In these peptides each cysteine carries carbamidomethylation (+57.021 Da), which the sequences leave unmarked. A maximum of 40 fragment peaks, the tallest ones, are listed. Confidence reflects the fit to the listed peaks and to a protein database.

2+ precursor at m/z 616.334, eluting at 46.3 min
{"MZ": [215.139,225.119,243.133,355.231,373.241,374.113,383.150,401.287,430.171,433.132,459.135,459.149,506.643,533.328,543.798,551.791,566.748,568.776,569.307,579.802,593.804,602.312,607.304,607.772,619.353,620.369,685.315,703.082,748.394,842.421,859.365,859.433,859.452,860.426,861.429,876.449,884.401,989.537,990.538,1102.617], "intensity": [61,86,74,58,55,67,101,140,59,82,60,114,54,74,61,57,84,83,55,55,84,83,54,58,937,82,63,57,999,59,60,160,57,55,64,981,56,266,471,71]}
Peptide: ELLQESMLIR
Assignment confidence: almost certain, 99%
Modified residues: none
Elemental formula: C53H94N14O17S
Intensity explained: 62%
Bond coverage: 6 of 9
Neutral mass: 1230.653 Da
Order taken from the database: S6-M7, L8-R10
Ion assignments: 215.139: a2, 225.119: b2-H2O, 243.133: b2, 355.231: int(LLQ), 401.287: y3, 619.353: y5, 748.394: y6, 859.433: y7-NH3, 876.449: y7, 989.537: y8, 1102.617: y9

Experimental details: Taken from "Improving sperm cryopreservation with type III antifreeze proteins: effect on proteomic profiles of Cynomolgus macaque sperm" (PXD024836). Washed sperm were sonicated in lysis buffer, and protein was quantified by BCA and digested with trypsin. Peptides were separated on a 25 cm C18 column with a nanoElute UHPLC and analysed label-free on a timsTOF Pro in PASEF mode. Recorded for this sample: organism: Macaca fascicularis; material: sperm. Proteolysis was carried out with trypsin. The experiment used timsTOF Pro as its mass spectrometer.